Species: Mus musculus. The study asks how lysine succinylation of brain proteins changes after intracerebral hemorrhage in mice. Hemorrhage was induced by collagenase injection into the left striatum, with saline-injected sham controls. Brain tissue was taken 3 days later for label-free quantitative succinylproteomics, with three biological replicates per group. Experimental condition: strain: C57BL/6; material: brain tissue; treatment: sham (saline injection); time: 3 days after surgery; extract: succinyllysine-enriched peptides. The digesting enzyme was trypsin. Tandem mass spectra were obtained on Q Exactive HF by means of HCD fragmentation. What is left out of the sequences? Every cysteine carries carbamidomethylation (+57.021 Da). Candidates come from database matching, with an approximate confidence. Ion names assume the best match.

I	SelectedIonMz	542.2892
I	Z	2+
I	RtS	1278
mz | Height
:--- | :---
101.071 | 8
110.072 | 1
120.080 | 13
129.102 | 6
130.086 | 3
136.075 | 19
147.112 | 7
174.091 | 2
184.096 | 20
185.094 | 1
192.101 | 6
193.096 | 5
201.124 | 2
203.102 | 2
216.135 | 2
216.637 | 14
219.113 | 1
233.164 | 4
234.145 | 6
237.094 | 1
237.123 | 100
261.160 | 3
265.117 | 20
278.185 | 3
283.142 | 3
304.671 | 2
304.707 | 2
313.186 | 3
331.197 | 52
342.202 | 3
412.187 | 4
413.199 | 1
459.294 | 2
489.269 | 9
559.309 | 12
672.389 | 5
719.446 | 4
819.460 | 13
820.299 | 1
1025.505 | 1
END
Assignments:
  120.080 immonium F
  129.102 y1-H2O
  130.086 y1-NH3
  136.075 immonium Y
  147.112 y1
  185.094 int. PS
  216.135 y2-H2O
  233.164 int. FL-CO
  234.145 y2
  237.123 a2
  261.160 int. FL
  265.117 b2
  313.186 y3-H2O
  331.197 y3
  342.202 int. LK[+100.0160]
  412.187 b3
  489.269 int. FLK[+100.0160]
  559.309 y4
  672.389 y5
  819.460 y6
Best candidate: TYFLK[+100.0160]PSK (prob. 0.99)
Calculated monoisotopic mass: 1082.5648 Da | Precursor mass error: -0.9 ppm | Backbone bonds with an ion: 6 of 7 | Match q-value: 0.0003 | From protein: Protein NipSnap homolog 3B (Nipsnap3b, Q9CQE1) | Location: 41-48 | Species: Mus musculus | Neutral mass: 1082.564 Da | Stretches of unproven order: T1-Y2